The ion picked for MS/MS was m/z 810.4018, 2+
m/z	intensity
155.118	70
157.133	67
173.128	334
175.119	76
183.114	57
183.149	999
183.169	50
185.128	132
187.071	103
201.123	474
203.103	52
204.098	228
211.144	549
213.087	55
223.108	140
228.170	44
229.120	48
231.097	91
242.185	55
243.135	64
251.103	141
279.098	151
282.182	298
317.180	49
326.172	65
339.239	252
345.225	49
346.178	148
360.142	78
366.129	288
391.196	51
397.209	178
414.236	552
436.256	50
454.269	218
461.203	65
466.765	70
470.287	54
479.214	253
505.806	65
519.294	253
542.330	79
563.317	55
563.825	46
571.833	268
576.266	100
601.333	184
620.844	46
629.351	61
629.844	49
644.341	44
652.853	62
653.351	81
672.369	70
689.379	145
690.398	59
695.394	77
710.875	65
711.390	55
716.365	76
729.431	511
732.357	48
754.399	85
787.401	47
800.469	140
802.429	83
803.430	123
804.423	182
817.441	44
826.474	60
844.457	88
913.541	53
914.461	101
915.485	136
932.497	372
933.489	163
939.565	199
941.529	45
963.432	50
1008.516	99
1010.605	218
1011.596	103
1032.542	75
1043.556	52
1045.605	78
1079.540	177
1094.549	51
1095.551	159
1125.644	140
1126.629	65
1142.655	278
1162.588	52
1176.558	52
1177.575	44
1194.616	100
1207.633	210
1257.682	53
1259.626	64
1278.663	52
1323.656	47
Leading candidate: TEEVELQFSPDGIR
Reliability: 90%
Modifications: none
Theoretical neutral mass: 1618.7839 Da
Mass error: +3.2 ppm
Share of listed intensity explained: 4%
Protein: ATP-dependent protease ATPase subunit HslU (hslU, Q1LS58)
Protein positions: 357-370
Assigned peaks: [(175.119, "y1"), (345.225, "y3"), (644.341, "y6"), (1032.542, "y9"), (231.097, "b2"), (360.142, "b3"), (213.087, "b2-H2O"), (203.103, "a2")]

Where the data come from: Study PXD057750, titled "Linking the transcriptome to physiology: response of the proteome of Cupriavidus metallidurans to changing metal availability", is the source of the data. The sample originates from Cupriavidus metallidurans CH34. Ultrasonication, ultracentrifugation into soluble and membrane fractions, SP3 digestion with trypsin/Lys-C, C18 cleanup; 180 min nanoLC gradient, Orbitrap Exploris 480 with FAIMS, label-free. Proteins were proteolysed with trypsin. Instrument and fragmentation method: Orbitrap Exploris 480, HCD.